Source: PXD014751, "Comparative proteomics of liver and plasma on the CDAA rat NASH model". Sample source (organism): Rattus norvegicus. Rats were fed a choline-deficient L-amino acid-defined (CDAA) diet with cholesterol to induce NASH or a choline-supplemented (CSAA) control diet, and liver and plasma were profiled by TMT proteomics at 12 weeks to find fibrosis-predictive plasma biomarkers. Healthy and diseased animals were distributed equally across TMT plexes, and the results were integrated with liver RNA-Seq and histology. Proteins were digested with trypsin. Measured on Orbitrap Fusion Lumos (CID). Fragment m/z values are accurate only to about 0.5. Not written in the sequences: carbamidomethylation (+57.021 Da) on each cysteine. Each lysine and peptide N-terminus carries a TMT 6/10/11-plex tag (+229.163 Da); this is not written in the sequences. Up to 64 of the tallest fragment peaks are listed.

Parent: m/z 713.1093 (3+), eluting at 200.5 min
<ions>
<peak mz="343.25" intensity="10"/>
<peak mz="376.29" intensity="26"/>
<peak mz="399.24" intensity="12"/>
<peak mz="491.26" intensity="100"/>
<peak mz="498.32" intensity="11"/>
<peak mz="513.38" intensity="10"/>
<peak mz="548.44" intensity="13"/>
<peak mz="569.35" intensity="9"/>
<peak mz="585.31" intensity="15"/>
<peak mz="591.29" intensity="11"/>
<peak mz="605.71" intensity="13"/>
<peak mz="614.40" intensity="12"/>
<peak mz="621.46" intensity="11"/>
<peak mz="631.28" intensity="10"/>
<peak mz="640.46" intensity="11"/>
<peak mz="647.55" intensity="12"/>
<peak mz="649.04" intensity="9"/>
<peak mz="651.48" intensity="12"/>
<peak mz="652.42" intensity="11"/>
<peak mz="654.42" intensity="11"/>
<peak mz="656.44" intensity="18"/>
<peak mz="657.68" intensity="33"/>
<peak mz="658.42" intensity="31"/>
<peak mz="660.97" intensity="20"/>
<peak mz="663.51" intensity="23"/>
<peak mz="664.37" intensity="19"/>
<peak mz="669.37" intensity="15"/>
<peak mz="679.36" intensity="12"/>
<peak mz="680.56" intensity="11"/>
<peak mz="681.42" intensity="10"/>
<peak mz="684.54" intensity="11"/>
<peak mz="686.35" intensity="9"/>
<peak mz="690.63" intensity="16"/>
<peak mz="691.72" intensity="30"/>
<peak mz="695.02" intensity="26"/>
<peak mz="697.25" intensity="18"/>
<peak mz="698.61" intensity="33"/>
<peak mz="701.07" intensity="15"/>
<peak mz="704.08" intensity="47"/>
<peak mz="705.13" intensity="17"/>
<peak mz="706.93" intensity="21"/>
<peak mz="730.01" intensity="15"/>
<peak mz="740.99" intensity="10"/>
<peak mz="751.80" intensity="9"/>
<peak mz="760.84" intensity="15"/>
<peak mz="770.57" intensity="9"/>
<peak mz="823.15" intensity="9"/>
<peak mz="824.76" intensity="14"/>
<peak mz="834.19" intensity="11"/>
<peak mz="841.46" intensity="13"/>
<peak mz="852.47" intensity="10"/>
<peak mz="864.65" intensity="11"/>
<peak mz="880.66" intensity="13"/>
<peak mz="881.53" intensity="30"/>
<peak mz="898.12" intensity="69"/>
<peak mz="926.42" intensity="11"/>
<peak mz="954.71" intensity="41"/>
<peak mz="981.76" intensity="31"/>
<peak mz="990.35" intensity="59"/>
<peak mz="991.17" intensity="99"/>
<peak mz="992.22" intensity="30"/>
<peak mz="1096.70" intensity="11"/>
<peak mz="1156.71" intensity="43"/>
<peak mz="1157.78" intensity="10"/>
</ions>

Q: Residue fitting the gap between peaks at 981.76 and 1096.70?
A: Gap 114.94: aspartate (D), residue mass 115.03.

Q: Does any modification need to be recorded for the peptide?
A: The answer is no.

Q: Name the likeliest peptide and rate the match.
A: IGGSILASLDTFKK
Confidence: 99%

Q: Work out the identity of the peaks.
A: 343.25 -> b1 | 376.29 -> y1 | 649.04 -> y7^2 | 657.68 -> b5 | 684.54 -> y8^2 | 740.99 -> y9^2 | 770.57 -> b6 | 841.46 -> b7 or y11^2 | 880.66 -> y3 | 881.53 -> b13^2 | 898.12 -> y13^2 | 981.76 -> y4 | 1096.70 -> y5 | 1156.71 -> b10 | 1157.78 -> b10 isotope